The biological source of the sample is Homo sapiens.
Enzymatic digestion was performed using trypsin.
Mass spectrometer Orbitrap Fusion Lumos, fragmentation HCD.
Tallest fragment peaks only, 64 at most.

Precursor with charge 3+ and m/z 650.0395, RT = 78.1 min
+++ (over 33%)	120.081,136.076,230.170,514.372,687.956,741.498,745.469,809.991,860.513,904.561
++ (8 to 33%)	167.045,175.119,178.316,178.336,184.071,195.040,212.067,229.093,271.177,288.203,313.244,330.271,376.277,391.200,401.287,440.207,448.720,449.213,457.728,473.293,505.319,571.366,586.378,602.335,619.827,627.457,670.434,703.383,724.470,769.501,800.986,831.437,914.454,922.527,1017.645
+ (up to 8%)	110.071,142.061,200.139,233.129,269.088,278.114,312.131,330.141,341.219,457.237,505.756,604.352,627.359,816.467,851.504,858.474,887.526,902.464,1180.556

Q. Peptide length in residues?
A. Number of residues: 14.

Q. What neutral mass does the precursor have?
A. Evaluating 3 × (m/z − 1.00728) gives 1947.097 Da.

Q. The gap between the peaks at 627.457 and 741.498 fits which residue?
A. The gap is 114.041, which matches asparagine (N), residue mass 114.043.

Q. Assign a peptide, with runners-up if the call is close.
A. NNTEDK(+229.16)LYNLLLLR
Confidence in the match: almost certain, 99%

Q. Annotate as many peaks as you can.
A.
imm. Y	136.076
y(1)	175.119
b(2)-NH3	212.067
b(2)	229.093
cleaved tag	230.170
y(2)-NH3	271.177
internal YN	278.114
y(2)	288.203
b(3)-H2O	312.131
b(3)	330.141
internal NLL	341.219
internal LYN	391.200
y(3)	401.287
b(6)-H2O^2+	457.237
b(6)-NH3^2+	457.728
internal DK(+229.16)	473.293
y(4)	514.372
internal DK(+229.16)L	586.378
internal EDK(+229.16)	602.335
y(5)	627.457
y(9)^2+	687.956
internal TEDK(+229.16)	703.383
y(6)-NH3	724.470
y(6)	741.498
y(10)^2+	745.469
y(11)-H2O^2+	800.986
y(11)^2+	809.991
y(12)-H2O^2+	851.504
y(12)^2+	860.513
y(7)	904.561
y(8)	1017.645

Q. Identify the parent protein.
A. Ubiquitin carboxyl-terminal hydrolase 15 (USP15, Q9Y4E8), residues 600 to 613.

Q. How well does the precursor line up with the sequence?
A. Computed m/z 650.0403, giving -1.3 ppm error.

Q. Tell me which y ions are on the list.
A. y1, y2, y3, y4, y5, y6, y7, y8, y9, y10, y11 and y12.